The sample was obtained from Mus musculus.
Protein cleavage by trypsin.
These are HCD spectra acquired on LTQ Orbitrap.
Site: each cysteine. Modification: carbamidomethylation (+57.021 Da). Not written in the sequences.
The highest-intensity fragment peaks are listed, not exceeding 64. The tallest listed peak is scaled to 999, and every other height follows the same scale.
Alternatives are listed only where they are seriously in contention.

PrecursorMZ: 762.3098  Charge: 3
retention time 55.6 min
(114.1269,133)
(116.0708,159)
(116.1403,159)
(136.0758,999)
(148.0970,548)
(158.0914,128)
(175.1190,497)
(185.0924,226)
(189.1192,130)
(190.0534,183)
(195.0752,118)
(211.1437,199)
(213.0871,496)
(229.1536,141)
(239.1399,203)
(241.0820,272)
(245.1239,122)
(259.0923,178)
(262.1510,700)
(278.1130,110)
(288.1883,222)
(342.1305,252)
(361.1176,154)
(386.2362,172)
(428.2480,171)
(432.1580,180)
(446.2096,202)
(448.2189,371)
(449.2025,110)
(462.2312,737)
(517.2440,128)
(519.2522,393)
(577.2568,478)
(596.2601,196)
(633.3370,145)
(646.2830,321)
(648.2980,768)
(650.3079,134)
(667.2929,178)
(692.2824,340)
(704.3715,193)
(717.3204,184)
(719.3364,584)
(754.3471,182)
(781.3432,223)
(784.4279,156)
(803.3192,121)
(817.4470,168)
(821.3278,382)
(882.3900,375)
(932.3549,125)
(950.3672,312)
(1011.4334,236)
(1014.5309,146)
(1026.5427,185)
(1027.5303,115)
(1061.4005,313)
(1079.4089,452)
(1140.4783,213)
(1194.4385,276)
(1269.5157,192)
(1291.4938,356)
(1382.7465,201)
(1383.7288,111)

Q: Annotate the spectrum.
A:
  136.0758 imm. Y
  158.0914 y1-NH3
  175.1190 y1
  185.0924 PD-CO internal
  213.0871 PD internal
  241.0820 EE-H2O internal
  245.1239 y2-NH3
  259.0923 EE internal
  262.1510 y2
  278.1130 YN internal
  342.1305 PDE internal
  361.1176 CAE internal
  432.1580 CAEA internal
  446.2096 b4
  462.2312 y4
  517.2440 b5
  577.2568 y5
  646.2830 b6
  692.2824 y6
  717.3204 b7
  803.3192 y7-H2O
  821.3278 y7
  932.3549 y8-H2O
  950.3672 y8
  1061.4005 y9-H2O
  1079.4089 y9
  1194.4385 y10
  1291.4938 y11

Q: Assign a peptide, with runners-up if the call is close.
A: (+28.03)-ASVCAEAYNPDEEEDDAESR, 0.90

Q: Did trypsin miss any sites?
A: No missed sites.